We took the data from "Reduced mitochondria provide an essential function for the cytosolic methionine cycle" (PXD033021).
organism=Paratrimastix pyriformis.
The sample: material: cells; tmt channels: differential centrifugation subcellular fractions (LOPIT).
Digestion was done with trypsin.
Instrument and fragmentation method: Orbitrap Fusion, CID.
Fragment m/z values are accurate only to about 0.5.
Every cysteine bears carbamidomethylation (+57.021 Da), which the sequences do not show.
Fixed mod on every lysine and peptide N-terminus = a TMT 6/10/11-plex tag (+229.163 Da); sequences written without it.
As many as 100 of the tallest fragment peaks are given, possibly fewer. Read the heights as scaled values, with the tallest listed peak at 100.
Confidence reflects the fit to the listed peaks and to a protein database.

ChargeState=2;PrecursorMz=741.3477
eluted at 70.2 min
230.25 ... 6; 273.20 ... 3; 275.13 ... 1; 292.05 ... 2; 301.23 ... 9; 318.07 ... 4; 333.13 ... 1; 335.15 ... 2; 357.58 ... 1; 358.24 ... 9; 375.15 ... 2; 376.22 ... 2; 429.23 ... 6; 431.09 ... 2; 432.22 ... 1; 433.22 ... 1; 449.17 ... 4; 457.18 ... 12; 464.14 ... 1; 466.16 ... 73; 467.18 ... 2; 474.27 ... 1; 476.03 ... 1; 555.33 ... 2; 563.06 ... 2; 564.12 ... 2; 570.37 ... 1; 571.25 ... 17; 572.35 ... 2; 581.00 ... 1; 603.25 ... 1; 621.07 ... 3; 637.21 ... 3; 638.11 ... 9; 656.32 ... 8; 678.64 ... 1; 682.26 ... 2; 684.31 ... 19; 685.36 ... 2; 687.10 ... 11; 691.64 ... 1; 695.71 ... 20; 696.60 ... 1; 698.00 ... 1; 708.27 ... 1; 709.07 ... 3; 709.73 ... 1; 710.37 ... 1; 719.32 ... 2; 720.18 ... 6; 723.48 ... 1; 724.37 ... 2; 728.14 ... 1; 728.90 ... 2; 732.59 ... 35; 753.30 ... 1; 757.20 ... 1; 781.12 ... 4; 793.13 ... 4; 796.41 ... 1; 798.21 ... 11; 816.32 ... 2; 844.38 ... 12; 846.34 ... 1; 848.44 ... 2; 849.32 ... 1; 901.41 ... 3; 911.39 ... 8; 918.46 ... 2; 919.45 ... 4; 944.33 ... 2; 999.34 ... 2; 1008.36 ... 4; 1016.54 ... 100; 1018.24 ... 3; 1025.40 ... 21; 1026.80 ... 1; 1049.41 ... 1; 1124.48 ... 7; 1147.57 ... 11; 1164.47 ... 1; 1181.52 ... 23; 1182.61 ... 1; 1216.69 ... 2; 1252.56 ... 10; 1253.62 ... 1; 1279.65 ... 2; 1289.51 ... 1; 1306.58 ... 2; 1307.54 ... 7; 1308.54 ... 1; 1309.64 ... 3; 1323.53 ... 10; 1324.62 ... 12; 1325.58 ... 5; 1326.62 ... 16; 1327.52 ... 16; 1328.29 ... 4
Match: AGVNICGDMCR, confident
Modifications: only the fixed ones
Formula: C55[13C]4H101N18[15N]O19S3
Matched intensity: 67%
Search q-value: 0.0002
Taxon: Paratrimastix pyriformis
Observed mass: 1480.681 Da
Residues whose order the peaks leave open: none
Peak identities:
a1	273.20
b1	301.23
y2-17	318.07
b2	358.24
a3	429.23
y3-17	449.17
b3	457.18
y3	466.16
y3 13C	467.18
y4-17	564.12
b4	571.25
b4 13C	572.35
y5	638.11
a5	656.32
b5	684.31
b5 13C	685.36
prec-18^2+	732.59
y6	798.21
b6	844.38
b7	901.41
y7	911.39
y8-17	1008.36
b8	1016.54
y8	1025.40
y9	1124.48
b9	1147.57
y10	1181.52
y10 13C	1182.61
a10	1279.65
b10	1307.54
b10 13C	1308.54